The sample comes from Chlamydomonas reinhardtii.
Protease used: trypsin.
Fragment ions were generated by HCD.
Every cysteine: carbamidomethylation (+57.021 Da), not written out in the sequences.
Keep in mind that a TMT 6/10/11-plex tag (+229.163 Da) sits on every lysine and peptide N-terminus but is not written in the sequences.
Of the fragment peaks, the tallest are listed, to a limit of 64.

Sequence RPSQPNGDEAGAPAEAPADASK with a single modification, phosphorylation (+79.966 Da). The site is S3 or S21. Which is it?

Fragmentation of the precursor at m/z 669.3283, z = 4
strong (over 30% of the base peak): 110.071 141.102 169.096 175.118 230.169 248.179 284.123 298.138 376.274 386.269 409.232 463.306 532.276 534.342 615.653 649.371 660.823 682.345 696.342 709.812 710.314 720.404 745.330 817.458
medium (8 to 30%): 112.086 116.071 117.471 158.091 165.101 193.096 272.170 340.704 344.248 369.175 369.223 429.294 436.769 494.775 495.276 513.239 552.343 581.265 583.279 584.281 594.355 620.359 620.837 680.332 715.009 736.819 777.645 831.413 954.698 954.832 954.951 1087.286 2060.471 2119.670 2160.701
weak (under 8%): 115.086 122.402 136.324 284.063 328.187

The modification is located at S3, i.e. RPS[Phospho]QPNGDEAGAPAEAPADASK. Localization to S3 is in line with y2 at 463.306, y4 at 649.371 and y6 at 817.458; localization to S21 is not.

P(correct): 99%
Peak labels: 112.09 = R-NH3 immonium; 141.10 = AP-CO internal; 169.10 = AP internal; 230.17 = cleaved tag; 284.12 = PAD internal; 298.14 = PAE internal; 340.70 = b4-H3PO4 2+; 369.18 = APAE internal; 376.27 = y1; 386.27 = b1; 409.23 = y6 2+; 463.31 = y2; 532.28 = b8-H3PO4 2+; 534.34 = y3; 552.34 = b3-H3PO4; 581.27 = b8 2+; 649.37 = y4; 660.82 = b11-H3PO4 2+; 696.34 = b12-H3PO4 2+; 709.81 = b11 2+; 710.31 = b11 2+ isotope; 720.40 = y5; 736.82 = b12-NH3 2+; 745.33 = b12 2+; 817.46 = y6